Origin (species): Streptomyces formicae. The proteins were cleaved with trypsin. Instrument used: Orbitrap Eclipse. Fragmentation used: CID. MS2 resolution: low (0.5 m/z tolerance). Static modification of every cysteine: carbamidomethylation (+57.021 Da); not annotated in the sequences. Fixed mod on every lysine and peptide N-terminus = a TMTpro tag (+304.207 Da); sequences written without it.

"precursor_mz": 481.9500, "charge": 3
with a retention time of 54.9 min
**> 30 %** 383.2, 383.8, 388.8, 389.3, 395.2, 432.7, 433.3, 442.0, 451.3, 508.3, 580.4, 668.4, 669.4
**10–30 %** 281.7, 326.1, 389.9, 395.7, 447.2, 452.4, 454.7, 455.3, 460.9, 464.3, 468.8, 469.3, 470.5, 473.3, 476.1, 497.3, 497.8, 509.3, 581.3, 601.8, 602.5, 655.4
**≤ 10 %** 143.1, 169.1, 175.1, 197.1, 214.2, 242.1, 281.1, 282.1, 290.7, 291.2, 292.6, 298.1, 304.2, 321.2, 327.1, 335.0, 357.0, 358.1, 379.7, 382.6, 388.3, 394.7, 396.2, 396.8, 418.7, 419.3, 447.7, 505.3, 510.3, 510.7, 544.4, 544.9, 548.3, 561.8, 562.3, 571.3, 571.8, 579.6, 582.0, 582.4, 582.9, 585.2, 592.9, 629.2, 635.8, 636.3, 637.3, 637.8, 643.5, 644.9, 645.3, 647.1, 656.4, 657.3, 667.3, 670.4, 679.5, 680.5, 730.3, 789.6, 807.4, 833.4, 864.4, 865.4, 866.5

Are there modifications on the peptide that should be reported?
Negative.

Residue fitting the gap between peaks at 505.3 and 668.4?
That is a gap of 163.1, so it matches tyrosine (Y) (residue mass 163.1).

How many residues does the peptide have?
7 residues long.

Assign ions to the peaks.
mz,ion
451.3,y1+
580.4,y2+
290.7,y2++
679.5,y3+
388.8,y4++
470.5,y5++
505.3,b2+
668.4,b3+
383.2,b4++
864.4,b5+
432.7,b5++
476.1,prec-H2O+++
452.4,y1+ iso1
581.3,y2+ iso1

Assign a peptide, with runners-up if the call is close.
{"EAYPVEK": "95%"}